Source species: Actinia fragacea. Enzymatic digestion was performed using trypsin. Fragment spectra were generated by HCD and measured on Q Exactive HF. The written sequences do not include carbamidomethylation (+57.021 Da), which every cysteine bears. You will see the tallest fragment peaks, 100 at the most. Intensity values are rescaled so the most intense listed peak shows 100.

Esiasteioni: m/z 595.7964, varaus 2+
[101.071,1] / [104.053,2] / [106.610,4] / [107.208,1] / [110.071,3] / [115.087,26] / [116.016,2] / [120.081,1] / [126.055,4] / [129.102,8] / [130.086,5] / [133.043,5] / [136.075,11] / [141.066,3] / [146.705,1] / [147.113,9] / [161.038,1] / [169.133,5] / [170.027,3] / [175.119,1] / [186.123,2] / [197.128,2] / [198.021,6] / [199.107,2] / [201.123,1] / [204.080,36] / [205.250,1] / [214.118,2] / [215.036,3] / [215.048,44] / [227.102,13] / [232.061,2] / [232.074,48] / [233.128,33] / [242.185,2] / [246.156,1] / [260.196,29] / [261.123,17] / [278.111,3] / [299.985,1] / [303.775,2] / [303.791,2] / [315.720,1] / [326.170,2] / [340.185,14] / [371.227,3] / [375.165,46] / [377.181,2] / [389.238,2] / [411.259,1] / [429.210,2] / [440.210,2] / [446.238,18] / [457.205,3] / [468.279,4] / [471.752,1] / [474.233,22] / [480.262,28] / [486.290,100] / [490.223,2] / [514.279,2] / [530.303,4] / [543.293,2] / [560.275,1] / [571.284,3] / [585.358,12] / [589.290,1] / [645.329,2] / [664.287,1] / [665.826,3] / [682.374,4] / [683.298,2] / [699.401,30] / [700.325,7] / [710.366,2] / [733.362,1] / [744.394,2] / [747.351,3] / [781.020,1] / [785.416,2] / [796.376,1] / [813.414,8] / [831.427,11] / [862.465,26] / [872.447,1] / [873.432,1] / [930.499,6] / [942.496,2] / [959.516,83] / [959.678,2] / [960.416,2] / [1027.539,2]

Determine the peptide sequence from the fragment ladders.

With m/z 595.7964 and charge 2+, the precursor has a neutral mass of 1189.578 Da.

y series, read from the C-terminus, beginning at water plus a proton (19.018):
y1 147.113: +128.095 = K
y2 260.196: +113.083 = L/I
y3 389.238: +129.042 = E
y4 486.290: +97.052 = P
y5 585.358: +99.068 = V
y6 699.401: +114.043 = N
y7 862.465: +163.064 = Y
y8 959.516: +97.051 = P
From the end of the y ladder to the whole peptide (MH+): 231.07 = a mass that would fit A + C(+57.02)

Combined: [231.07 Da]PYNVPELK. These steps give only the mass of each gap. Each L may be isoleucine.

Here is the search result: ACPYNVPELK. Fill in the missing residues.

231.07: AC(cam), 231.068 by calculation
Calculated mass 1189.580 Da; observed 1189.578 Da.

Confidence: 99%
Labelled peaks: {"y1-18": 129.102, "y1-17": 130.086, "immonium C(cam)": 133.043, "immonium Y": 136.075, "y1": 147.113, "VP-28 internal": 169.133, "NV-28 internal": 186.123, "VP internal": 197.128, "PE-28 internal": 199.107, "a2": 204.080, "NV internal": 214.118, "PE internal": 227.102, "b2": 232.074, "PY-28 internal": 233.128, "y2-18": 242.185, "y2": 260.196, "PY internal": 261.123, "YN internal": 278.111, "VPE internal": 326.170, "PEL internal": 340.185, "y3-18": 371.227, "PYN internal": 375.165, "YNV internal": 377.181, "y3": 389.238, "NVPE internal": 440.210, "y4-18": 468.279, "y8-17(2+)": 471.752, "PYNV internal": 474.233, "y8(2+)": 480.262, "y4": 486.290, "y9(2+)": 560.275, "PYNVP internal": 571.284, "y5": 585.358, "y6-17": 682.374, "y6": 699.401, "PYNVPE internal": 700.325, "y7": 862.465, "y8-17": 942.496, "y8": 959.516}